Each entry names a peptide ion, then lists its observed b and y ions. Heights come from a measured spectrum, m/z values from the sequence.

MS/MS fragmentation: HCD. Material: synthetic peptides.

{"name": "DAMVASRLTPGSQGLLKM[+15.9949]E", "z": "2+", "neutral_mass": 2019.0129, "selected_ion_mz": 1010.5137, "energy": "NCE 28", "Mz": [295.10, 423.19, 536.27, 686.34, 936.99, 945.48, 953.00, 1075.55], "abundance": [222, 333, 222, 111, 333, 1000, 222, 444], "annotation": ["y2", "y3", "y4", "b14²⁺", "b18²⁺", "b9", "y18²⁺", "y10"]}

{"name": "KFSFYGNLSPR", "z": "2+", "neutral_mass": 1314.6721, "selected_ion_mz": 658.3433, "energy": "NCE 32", "Mz": [175.12, 272.17, 276.17, 359.20, 363.20, 472.29, 510.27, 586.33, 643.35, 673.33, 806.42, 953.48, 1040.52, 1044.51, 1141.57, 1187.58], "abundance": [120, 110, 190, 100, 50, 50, 50, 50, 330, 30, 410, 260, 1000, 20, 20, 550], "annotation": ["y1", "y2", "b2", "y3", "b3", "y4", "b4", "y5", "y6", "b5", "y7", "y8", "y9", "b9", "b10", "y10"]}

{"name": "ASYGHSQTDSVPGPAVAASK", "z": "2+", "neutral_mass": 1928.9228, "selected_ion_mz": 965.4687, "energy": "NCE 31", "Mz": [147.11, 234.14, 305.18, 376.22, 475.29, 516.22, 546.32, 603.25, 643.38, 700.40, 728.33, 731.31, 776.39, 777.86, 797.45, 804.90, 832.36, 886.43, 896.52, 947.39, 983.55, 1034.42, 1133.49, 1199.63, 1287.56, 1327.69, 1414.72, 1455.65, 1554.72, 1625.76], "abundance": [50, 160, 150, 290, 110, 200, 20, 130, 100, 60, 30, 70, 60, 20, 1000, 40, 60, 30, 50, 160, 60, 110, 400, 70, 40, 20, 110, 10, 20, 20], "annotation": ["y1", "y2", "y3", "y4", "y5", "b5", "y6", "b6", "y7", "y8", "b15²⁺", "b7", "y16²⁺", "b16²⁺", "y9", "y17²⁺", "b8", "y18²⁺", "y10", "b9", "y11", "b10", "b11", "y13", "b13", "y14", "y15", "b15", "b16", "b17"]}

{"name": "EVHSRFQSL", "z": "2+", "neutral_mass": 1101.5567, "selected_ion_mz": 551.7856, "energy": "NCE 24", "Mz": [132.10, 219.13, 366.18, 437.73, 442.72, 486.24, 487.26, 609.31, 737.39, 756.38, 874.45, 884.44], "abundance": [45, 136, 227, 1000, 364, 318, 227, 91, 409, 136, 182, 136], "annotation": ["y1", "y2", "b3", "y7²⁺", "b7²⁺", "b8²⁺", "y8²⁺", "b5", "y6", "b6", "y7", "b7"]}

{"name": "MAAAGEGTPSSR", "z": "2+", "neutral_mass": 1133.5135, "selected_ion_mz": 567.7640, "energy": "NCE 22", "Mz": [203.08, 274.12, 345.16, 395.69, 402.18, 431.21, 446.24, 466.73, 502.24, 531.22, 547.28, 588.24, 604.30, 689.29, 733.35, 790.37, 861.41, 932.44, 1003.48], "abundance": [430, 920, 460, 30, 100, 40, 530, 350, 130, 260, 150, 50, 690, 160, 280, 1000, 480, 400, 90], "annotation": ["b2", "b3", "b4", "y8²⁺", "b5", "y9²⁺", "y4", "y10²⁺", "y11²⁺", "b6", "y5", "b7", "y6", "b8", "y7", "y8", "y9", "y10", "y11"]}

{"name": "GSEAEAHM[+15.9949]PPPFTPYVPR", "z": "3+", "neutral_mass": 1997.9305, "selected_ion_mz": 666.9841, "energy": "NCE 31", "Mz": [145.06, 175.12, 272.17, 316.18, 345.14, 366.71, 371.24, 415.16, 463.69, 512.21, 534.30, 537.29, 585.82, 631.36, 732.40, 829.31, 879.47, 976.53, 1073.58, 1170.63], "abundance": [60, 70, 100, 370, 50, 80, 100, 100, 90, 160, 190, 80, 70, 1000, 270, 380, 170, 320, 60, 210], "annotation": ["b2", "y1", "y2", "y5²⁺", "b4", "y6²⁺", "y3", "b8²⁺", "b9²⁺", "b10²⁺", "y4", "y9²⁺", "y10²⁺", "y5", "y6", "b8", "y7", "y8", "y9", "y10"]}

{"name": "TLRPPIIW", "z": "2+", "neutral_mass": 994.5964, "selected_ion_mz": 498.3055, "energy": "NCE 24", "Mz": [205.10, 215.14, 318.18, 339.72, 371.24, 396.26, 625.37, 678.43, 781.47, 791.51], "abundance": [550, 30, 220, 40, 80, 110, 80, 570, 60, 1000], "annotation": ["y1", "b2", "y2", "b6²⁺", "b3", "b7²⁺", "y5", "b6", "y6", "b7"]}

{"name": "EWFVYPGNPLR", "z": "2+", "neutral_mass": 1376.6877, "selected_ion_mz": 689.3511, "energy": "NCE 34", "Mz": [175.12, 316.13, 327.19, 385.26, 408.72, 463.20, 499.30, 556.32, 562.27, 653.37, 816.44, 915.50, 1062.57], "abundance": [70, 310, 60, 60, 20, 160, 20, 60, 20, 1000, 650, 350, 360], "annotation": ["y1", "b2", "y6²⁺", "y3", "y7²⁺", "b3", "y4", "y5", "b4", "y6", "y7", "y8", "y9"]}

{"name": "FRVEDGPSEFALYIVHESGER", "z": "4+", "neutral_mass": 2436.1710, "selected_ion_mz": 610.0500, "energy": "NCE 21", "Mz": [175.12, 352.67, 357.66, 401.20, 401.54, 407.20, 444.71, 448.22, 463.74, 474.25, 509.24, 517.26, 532.29, 545.27, 546.27, 577.26, 578.62, 582.77, 597.63, 601.81, 618.29, 637.33, 647.31, 674.83, 704.34, 710.86, 714.32, 775.39, 801.39, 813.38, 818.90, 867.43, 888.42, 926.47, 1017.46, 1235.57], "abundance": [20, 60, 20, 130, 40, 60, 120, 20, 130, 180, 270, 30, 40, 550, 120, 40, 220, 230, 40, 1000, 190, 990, 80, 60, 320, 950, 60, 320, 90, 60, 260, 30, 70, 30, 250, 30], "annotation": ["y1", "b6²⁺", "y6²⁺", "b7²⁺", "y10³⁺", "y7²⁺", "b8²⁺", "y4", "y8²⁺", "y12³⁺", "b9²⁺", "y13³⁺", "b4", "y9²⁺", "y14³⁺", "y5", "y15³⁺", "b10²⁺", "y16³⁺", "y10²⁺", "b11²⁺", "y11²⁺", "b5", "b12²⁺", "b6", "y12²⁺", "y6", "y13²⁺", "b7", "y7", "y14²⁺", "y15²⁺", "b8", "y8", "b9", "b11"]}

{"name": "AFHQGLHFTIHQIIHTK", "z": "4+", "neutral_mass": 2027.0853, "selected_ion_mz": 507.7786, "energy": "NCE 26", "Mz": [147.11, 248.16, 430.56, 473.24, 594.32, 604.00, 611.39, 619.36, 628.00, 645.33, 653.02, 739.45, 836.97], "abundance": [167, 167, 167, 333, 250, 1000, 167, 250, 167, 167, 167, 167, 83], "annotation": ["y1", "y2", "b11³⁺", "b12³⁺", "b15³⁺", "y15³⁺", "y5", "y10²⁺", "b16³⁺", "b11²⁺", "y16³⁺", "y6", "y14²⁺"]}

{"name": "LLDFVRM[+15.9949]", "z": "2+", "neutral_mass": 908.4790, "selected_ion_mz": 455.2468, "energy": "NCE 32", "Mz": [166.05, 227.18, 322.15, 342.20, 421.22, 568.29, 683.32, 796.40], "abundance": [11, 151, 65, 75, 86, 280, 1000, 258], "annotation": ["y1", "b2", "y2", "b3", "y3", "y4", "y5", "y6"]}

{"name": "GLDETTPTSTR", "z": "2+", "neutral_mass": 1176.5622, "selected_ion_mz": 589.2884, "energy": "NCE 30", "Mz": [171.11, 175.12, 276.17, 281.15, 286.14, 363.20, 415.18, 464.25, 516.23, 561.30, 617.28, 662.35, 763.39, 892.44, 1007.46], "abundance": [220, 30, 30, 60, 260, 40, 60, 40, 40, 1000, 30, 450, 530, 210, 320], "annotation": ["b2", "y1", "y2", "y5²⁺", "b3", "y3", "b4", "y4", "b5", "y5", "b6", "y6", "y7", "y8", "y9"]}

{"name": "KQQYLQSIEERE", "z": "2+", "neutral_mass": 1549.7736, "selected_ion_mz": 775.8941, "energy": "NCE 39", "Mz": [148.06, 257.16, 304.16, 385.22, 433.20, 562.25, 675.33, 762.36, 890.42, 1003.51, 1166.57, 1294.63, 1422.69], "abundance": [220, 390, 659, 195, 1000, 293, 268, 732, 659, 683, 756, 610, 195], "annotation": ["y1", "b2", "y2", "b3", "y3", "y4", "y5", "y6", "y7", "y8", "y9", "y10", "y11"]}

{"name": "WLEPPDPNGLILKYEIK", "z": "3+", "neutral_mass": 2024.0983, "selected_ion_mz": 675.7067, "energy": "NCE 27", "Mz": [147.11, 260.20, 300.17, 429.21, 552.30, 644.39, 680.40, 701.90, 750.43, 793.48, 798.95, 863.47, 906.57, 920.02, 1287.77], "abundance": [20, 50, 250, 130, 20, 160, 20, 20, 110, 20, 1000, 140, 20, 30, 20], "annotation": ["y1", "y2", "b2", "b3", "y4", "y11²⁺", "y5", "y12²⁺", "y13²⁺", "y6", "y14²⁺", "y15²⁺", "y7", "y16²⁺", "y11"]}